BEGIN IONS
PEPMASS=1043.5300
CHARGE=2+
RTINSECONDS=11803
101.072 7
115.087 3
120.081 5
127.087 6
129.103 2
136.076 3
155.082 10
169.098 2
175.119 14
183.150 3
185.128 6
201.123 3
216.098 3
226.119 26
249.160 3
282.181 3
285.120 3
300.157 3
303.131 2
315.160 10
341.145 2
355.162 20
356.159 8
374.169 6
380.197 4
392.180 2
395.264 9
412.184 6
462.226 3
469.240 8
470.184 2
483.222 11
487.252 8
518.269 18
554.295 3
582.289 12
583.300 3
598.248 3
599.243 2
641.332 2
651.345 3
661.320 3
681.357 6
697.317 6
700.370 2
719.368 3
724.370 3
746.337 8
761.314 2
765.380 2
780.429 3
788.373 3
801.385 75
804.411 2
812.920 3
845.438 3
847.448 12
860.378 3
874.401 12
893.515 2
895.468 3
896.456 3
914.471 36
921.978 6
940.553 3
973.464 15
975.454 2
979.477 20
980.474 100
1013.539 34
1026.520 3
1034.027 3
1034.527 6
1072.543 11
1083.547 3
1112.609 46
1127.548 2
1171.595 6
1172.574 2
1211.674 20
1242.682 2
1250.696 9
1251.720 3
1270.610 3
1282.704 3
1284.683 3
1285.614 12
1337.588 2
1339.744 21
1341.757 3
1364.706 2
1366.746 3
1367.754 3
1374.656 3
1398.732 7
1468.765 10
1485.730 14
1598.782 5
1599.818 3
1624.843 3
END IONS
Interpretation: IYDPQEGAVVVLPADSQQR with an M+1 precursor, 0.90
Modifications: none
Formula: C91H145N25O31
Matched intensity: 55%
Protein: Testis-expressed protein 10 (TEX10, Q9NXF1)
Species: Homo sapiens
Order not fixed by the main ion series: I1-D3, P4-Q5, P13-D15, S16-Q18
Labelled peaks:
imm(Q) 101.072
imm(Y) 136.076
int PA 169.098
y1 175.119
int SQ 216.098
int PQ 226.119
a2 249.160
int LPA 282.181
int DPQ 341.145
int PQE 355.162
b3-H2O 374.169
b3 392.180
int PQEG 412.184
int PQEGA 483.222
y4 518.269
int PQEGAV 582.289
b6 746.337
y7 801.385
y16++ 847.448
b8 874.401
y8-H2O 896.456
y8 914.471
b9 973.464
y9 1013.539
parent-H2O++ 1034.027
parent-NH3++ 1034.527
b10 1072.543
y10 1112.609
b11 1171.595
y11 1211.674
y12 1282.704
b12 1284.683
y13 1339.744
b13-NH3 1364.706
y14 1468.765

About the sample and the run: The sample material stems from Homo sapiens. Conditions of this sample: material: formalin-fixed paraffin-embedded tumor tissue; clinical group: diffuse large B-cell lymphoma; mixed: patient tumor and super-SILAC cell line standard; extract: tryptic peptides, strong anion exchange fractionation. Digest: trypsin. The fragments were produced by HCD.